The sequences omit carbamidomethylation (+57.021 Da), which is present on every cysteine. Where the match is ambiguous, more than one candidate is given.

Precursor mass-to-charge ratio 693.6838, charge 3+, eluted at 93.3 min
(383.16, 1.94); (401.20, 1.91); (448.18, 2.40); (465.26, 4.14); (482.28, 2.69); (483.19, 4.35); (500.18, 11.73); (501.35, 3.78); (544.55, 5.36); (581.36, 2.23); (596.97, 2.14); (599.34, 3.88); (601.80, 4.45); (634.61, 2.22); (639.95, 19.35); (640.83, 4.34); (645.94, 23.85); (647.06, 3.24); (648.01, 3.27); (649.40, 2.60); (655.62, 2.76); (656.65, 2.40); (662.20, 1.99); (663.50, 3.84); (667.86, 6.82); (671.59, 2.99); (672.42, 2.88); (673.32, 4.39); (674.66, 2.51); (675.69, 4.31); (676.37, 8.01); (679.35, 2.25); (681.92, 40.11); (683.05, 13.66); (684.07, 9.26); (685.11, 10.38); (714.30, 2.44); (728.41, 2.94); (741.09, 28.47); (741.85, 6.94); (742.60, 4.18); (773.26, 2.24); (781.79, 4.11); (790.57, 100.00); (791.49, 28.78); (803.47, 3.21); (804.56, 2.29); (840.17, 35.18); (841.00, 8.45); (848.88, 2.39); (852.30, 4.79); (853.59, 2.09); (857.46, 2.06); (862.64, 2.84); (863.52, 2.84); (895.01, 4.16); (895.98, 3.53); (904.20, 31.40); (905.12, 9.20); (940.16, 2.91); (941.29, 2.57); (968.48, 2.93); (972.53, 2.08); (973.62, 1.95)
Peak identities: 401.20 [b4], 500.18 [b5], 501.35 [b5 isotope], 599.34 [b6], 645.94 [y17 3+], 714.30 [b7], 741.09 [y13 2+], 790.57 [y14 2+], 840.17 [y15 2+], 904.20 [y16 2+]
Likeliest peptide: GSQQVVDYN[+0.9840]GERTLEALAK (85%)
PTMs: deamidation on N9; Formula: C88H143N25O33; Calculated mass: 2078.0280 Da; Explained intensity: 45%; Cleavages seen: 6 of 18

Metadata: The sample was sourced from Magallana gigas. The sample: material: gill mitochondria; extract: phosphoprotein-enriched mitochondrial proteins. Cleavage enzyme: trypsin. Dissociation method: CID. Fragments were measured at unit resolution, so match them within 0.5 m/z.